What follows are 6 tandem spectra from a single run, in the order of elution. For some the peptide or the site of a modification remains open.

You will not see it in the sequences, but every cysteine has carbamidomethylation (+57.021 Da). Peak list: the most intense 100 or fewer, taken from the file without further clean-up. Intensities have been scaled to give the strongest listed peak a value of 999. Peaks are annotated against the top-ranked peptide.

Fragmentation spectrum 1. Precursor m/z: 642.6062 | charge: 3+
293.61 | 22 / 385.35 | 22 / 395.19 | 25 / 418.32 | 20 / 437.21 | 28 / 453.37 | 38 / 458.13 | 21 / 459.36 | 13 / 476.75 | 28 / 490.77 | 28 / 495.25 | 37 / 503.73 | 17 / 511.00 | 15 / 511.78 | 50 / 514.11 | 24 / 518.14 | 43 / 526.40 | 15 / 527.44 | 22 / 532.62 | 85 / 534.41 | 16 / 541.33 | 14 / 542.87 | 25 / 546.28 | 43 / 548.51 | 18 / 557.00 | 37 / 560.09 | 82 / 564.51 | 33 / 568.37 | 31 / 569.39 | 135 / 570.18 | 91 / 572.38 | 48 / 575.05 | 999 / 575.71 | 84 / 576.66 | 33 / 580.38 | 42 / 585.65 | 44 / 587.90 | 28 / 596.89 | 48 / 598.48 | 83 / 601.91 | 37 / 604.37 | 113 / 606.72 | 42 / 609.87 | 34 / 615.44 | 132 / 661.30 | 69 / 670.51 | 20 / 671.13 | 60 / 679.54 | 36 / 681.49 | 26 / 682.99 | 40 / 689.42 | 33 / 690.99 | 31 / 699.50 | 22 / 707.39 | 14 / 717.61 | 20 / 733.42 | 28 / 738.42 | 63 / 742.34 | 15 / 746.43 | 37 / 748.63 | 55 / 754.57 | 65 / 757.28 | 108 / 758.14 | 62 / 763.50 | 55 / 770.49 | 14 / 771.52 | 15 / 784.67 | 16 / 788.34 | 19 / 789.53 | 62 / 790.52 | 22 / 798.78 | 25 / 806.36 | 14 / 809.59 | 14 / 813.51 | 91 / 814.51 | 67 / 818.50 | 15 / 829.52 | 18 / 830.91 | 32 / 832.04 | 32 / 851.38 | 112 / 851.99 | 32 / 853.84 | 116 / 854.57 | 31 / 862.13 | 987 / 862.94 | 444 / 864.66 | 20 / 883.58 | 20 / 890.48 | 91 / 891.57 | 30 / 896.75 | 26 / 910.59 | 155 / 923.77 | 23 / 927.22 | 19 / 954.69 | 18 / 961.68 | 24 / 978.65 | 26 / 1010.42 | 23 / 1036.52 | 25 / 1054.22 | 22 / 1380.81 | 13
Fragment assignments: nothing assigned
Proposed peptide: no confident match

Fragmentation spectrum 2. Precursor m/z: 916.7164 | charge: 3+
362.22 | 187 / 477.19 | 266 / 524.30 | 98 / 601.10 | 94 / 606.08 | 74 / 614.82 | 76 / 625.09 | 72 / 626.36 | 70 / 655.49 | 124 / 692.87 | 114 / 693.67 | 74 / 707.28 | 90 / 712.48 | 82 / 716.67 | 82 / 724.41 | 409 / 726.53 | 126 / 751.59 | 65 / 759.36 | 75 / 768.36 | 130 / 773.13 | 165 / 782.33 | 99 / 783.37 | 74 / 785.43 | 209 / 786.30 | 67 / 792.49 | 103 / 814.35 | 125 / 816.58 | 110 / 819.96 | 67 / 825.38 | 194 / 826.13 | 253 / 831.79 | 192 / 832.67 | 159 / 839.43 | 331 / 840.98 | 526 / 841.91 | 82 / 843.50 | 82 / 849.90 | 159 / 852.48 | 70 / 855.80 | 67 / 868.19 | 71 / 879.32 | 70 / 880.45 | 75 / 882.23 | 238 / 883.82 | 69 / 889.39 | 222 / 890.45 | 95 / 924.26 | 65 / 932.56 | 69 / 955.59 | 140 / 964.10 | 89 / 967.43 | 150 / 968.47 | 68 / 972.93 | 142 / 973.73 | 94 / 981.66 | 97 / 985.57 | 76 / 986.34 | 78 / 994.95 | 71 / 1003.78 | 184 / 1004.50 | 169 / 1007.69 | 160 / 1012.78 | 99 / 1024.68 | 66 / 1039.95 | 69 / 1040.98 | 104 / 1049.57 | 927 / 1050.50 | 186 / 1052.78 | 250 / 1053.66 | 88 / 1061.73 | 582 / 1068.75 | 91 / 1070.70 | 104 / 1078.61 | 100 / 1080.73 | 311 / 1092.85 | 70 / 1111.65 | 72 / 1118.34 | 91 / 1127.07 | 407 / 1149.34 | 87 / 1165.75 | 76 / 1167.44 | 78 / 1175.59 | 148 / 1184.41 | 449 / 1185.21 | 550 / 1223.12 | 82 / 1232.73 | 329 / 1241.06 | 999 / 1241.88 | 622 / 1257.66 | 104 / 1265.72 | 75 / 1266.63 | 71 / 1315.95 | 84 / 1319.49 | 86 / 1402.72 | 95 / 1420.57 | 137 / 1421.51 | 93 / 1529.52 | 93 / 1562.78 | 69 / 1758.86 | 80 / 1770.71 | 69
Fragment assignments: y21²⁺ 1241.06; y9 1049.57; y18²⁺ 1061.73; b14-H2O²⁺ 840.98; y20²⁺ 1184.41; y6 724.41; y19²⁺ 1127.07; y7 839.43; b4-H2O or y8²⁺ 477.19; y15²⁺ 882.23; b15-H2O²⁺ 889.39; y14²⁺ 825.38; b3-H2O 362.22; y9 iso1 1050.50; y13-H2O²⁺ 773.13; b14²⁺ 849.90; b8-H2O 967.43; b6-H2O 768.36; y14-H2O²⁺ 816.58; b13²⁺ 792.49; b17²⁺ 1012.78; y17²⁺ 981.66; y12 1402.72; y6-NH3 707.28; b10-H2O 1167.44; b8 985.57; y11 1265.72; y11 iso1 1266.63; b5 626.36; y13 1562.78
Proposed peptide: EHLDMCQALSCHTDPLDQSSCSR selected as M+1
Match probability: 0.90
Modifications: only the fixed ones | Intensity explained: 47% | Protein: A disintegrin and metalloproteinase with thrombospondin motifs 13 (ADAMTS13, Q76LX8)

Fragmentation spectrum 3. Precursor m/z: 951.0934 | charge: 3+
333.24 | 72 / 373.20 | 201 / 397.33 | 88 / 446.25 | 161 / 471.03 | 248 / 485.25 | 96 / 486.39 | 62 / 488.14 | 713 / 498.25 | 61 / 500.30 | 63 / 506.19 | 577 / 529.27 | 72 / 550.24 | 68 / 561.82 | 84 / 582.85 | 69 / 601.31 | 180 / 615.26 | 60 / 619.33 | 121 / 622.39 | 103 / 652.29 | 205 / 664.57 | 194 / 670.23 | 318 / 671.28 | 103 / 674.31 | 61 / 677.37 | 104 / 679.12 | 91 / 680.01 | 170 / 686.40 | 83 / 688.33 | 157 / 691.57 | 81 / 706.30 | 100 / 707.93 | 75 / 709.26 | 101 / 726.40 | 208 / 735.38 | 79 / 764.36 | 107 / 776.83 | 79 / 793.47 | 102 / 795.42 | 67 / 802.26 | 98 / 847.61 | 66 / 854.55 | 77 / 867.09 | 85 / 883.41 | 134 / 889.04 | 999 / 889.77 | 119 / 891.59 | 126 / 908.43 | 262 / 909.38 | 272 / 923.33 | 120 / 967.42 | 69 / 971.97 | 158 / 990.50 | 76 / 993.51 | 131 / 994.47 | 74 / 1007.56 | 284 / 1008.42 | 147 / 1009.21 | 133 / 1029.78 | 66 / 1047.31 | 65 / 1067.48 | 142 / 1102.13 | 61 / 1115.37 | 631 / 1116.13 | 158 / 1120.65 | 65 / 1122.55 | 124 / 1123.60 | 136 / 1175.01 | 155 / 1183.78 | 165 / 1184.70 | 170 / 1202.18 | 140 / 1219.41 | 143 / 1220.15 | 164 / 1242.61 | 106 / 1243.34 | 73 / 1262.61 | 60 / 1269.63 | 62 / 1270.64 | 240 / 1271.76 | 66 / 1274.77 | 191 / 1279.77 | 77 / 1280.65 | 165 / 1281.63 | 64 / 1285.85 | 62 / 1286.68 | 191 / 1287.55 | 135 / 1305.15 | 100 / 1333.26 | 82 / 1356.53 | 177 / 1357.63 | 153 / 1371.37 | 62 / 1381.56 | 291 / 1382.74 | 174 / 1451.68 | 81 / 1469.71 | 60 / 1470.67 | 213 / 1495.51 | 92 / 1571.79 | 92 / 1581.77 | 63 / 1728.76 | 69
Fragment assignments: y23³⁺ 889.04; y19²⁺ 1115.37; b13-H2O²⁺ or b13-NH3²⁺ 670.23; y11 1381.56; y8 1007.56; y7 908.43; b14-H2O²⁺ 726.40; y5 664.57; b13 1356.53; y11 iso1 1382.74; y10 1280.65; y20²⁺ 1183.78; b18²⁺ 971.97; b13 iso1 1357.63; y8 iso1 1008.42; y21²⁺ 1219.41; b10 or y16²⁺ 993.51; b11 1122.55; b6 622.39; y6 793.47; b5 485.25; b13²⁺ or b7 679.12; y6²⁺ or b4-NH3 397.33; b11²⁺ 561.82; b14-H2O 1451.68; y11²⁺ 691.57; b14²⁺ 735.38; b23-H2O²⁺ 1279.77; y8-NH3 990.50; y14 1728.76; b19²⁺ 1029.78; y9 1120.65; y10 iso1 1281.63; y13 1581.77; b12 1269.63; b14 1469.71; y10-H2O 1262.61
Proposed peptide: ADVQAHGEGQEFSITCLVDEEEMKK selected as M+1
Match probability: 0.90
Modifications: only the fixed ones | Intensity explained: 42% | Protein: Inter-alpha-trypsin inhibitor heavy chain H1 (ITIH1, P19827)

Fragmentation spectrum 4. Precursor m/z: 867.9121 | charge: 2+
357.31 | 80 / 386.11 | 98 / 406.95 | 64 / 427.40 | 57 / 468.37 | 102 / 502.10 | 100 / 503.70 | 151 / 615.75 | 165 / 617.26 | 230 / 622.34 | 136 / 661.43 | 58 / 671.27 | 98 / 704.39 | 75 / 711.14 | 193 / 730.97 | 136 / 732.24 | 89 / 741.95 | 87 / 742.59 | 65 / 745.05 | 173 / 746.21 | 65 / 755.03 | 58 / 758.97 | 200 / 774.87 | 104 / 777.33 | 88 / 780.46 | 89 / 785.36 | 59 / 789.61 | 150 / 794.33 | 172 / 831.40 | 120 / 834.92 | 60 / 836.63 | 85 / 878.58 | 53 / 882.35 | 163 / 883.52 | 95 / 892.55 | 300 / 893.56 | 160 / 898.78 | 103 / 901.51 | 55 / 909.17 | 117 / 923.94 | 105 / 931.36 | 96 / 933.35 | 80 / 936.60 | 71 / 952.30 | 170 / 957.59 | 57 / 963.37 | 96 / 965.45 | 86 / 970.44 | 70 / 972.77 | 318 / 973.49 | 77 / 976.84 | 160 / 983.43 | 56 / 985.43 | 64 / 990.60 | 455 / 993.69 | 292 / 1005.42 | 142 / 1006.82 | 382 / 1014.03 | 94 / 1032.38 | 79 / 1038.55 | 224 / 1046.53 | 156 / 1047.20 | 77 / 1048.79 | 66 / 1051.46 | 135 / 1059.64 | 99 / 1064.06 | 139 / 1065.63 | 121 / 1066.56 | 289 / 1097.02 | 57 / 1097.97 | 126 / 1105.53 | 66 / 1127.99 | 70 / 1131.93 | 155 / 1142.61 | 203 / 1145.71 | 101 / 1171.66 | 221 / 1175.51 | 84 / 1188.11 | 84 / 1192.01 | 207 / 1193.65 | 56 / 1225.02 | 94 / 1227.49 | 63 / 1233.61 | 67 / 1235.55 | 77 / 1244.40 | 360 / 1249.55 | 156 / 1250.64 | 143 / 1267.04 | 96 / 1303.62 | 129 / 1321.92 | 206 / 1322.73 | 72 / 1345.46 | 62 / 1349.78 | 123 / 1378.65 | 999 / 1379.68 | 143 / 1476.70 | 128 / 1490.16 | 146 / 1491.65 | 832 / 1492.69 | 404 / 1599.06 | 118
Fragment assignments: b12 1378.65; b13 1491.65; b9 990.60; b13 iso1 1492.69; y7 892.55; y8 993.69; y5 617.26; y11 1321.92; y12²⁺ 711.14; y7 iso1 893.56; b11 1249.55; b12 iso1 1379.68; b11 iso1 1250.64; y4-H2O 468.37; b6 671.27; y3 357.31; b9-NH3 973.49; y11 iso1 1322.73; b7 742.59; y11²⁺ 661.43; y10 1193.65
Proposed peptide: [Formyl]-ANTVQEATFQMELPK
Match probability: 0.90
Modifications: formylation on the N-terminus | Intensity explained: 35% | Protein: Inter-alpha-trypsin inhibitor heavy chain H4 (ITIH4, Q14624)

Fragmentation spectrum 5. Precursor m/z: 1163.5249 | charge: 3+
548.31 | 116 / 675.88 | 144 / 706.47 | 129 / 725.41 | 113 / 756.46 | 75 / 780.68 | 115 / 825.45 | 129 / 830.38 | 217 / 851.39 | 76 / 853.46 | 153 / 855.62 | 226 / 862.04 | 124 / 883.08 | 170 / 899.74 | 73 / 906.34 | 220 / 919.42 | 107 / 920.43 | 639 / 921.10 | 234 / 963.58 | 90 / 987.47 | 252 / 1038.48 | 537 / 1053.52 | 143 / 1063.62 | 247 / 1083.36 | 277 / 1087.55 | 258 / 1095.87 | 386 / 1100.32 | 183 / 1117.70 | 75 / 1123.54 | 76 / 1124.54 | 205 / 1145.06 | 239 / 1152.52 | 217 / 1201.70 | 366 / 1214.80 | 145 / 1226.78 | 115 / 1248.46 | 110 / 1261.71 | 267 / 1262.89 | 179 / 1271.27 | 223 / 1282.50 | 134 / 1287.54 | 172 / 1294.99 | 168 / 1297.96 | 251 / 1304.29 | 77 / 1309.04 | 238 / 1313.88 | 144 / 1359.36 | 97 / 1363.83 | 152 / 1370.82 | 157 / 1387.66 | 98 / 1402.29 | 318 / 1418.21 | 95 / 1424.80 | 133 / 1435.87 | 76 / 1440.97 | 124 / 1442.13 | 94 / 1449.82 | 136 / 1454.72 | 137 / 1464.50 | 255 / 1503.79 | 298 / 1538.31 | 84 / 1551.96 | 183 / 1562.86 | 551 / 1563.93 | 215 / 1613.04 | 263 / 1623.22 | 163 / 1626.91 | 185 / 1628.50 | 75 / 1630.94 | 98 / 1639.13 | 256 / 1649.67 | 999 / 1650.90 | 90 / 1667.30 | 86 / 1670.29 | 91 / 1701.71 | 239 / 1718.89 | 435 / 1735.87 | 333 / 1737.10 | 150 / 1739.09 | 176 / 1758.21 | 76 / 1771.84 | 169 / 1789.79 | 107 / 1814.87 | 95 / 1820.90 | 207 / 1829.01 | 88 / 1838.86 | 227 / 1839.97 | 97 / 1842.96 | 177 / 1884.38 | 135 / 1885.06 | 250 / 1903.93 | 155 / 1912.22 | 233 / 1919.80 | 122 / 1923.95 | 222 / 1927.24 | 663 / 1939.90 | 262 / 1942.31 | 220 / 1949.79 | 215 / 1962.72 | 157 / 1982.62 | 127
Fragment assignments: b13 1649.67; y16 1927.24; y15²⁺ 920.43; b12 1562.86; y23²⁺ 1402.29; b12 iso1 1563.93; b7 853.46; y9 1214.80; y10 1313.88; b11 1449.82; y11-NH3 1424.80; b13²⁺ or a7 825.45; b11²⁺ 725.41; y25²⁺ 1538.31
Proposed peptide: NIWRDPALCCYLSPGDEQVNCFN[Deamidated]INYLR
Match probability: 0.55
Next best: NIWRDPALCCYLSPGDEQVNCFNIN[Deamidated]YLR (0.30); something else (0.15)
The doubt is over which residue is modified.
Protein: Extracellular matrix protein 1 (ECM1, Q16610)

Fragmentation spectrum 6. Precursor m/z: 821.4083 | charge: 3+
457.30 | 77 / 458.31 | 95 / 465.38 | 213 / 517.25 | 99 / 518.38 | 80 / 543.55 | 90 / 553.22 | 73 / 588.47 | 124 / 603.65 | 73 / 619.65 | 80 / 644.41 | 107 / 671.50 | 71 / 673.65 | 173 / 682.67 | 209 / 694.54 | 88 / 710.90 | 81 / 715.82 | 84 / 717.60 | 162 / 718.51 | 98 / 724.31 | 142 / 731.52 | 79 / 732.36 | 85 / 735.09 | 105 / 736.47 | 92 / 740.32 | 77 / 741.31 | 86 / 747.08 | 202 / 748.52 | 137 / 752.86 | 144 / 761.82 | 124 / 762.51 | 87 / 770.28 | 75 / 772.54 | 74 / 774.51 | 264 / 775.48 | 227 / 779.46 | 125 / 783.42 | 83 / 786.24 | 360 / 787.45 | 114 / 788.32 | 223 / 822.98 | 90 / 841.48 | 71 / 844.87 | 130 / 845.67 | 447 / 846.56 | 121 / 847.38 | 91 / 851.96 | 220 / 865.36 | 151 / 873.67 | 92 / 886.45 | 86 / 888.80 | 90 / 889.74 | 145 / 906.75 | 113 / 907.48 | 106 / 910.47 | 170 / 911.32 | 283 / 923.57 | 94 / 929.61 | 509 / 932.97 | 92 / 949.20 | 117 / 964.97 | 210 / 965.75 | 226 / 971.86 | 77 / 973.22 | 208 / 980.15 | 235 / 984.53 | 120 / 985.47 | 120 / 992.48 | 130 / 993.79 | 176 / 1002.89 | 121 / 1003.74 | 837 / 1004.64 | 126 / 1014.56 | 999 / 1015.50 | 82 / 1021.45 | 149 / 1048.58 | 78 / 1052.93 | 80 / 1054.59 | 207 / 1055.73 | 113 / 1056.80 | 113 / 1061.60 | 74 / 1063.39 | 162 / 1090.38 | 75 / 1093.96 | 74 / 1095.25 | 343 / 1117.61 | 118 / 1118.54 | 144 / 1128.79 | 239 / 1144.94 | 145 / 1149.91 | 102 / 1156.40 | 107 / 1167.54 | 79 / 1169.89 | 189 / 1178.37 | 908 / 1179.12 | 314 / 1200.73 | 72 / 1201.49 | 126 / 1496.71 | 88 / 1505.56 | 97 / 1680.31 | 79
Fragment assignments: y17²⁺ 1003.74; y7 774.51; y16²⁺ 910.47; b20²⁺ 1144.94; y9 992.48; y5 588.47; y19²⁺ 1117.61; y4 517.25; b15²⁺ 873.67; y13²⁺ 732.36; b4 457.30; b6-NH3 740.32
Proposed peptide: IDDIWNLEVKEN[Deamidated]FAGEATLQR
Match probability: 0.80
Next best: IDDIWN[Deamidated]LEVKENFAGEATLQR (0.15)
The doubt is over which residue is modified.
Protein: Apolipoprotein B-100 (APOB, P04114)

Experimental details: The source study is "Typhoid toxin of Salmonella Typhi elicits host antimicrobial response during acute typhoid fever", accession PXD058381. Sampled organism(s): Homo sapiens. Plasma proteomics of human participants challenged with wild-type toxigenic or toxin-negative Salmonella Typhi, compared with uninfected baseline samples. The study asks which host proteins are released in response to typhoid toxin during bacteraemia. Experimental condition: material: blood plasma, immunodepleted of 14 abundant proteins. The digest was prepared with trypsin. Which instrument and fragmentation? LTQ Orbitrap Elite and CID. Low-resolution MS/MS; allow 0.5 m/z on fragment masses.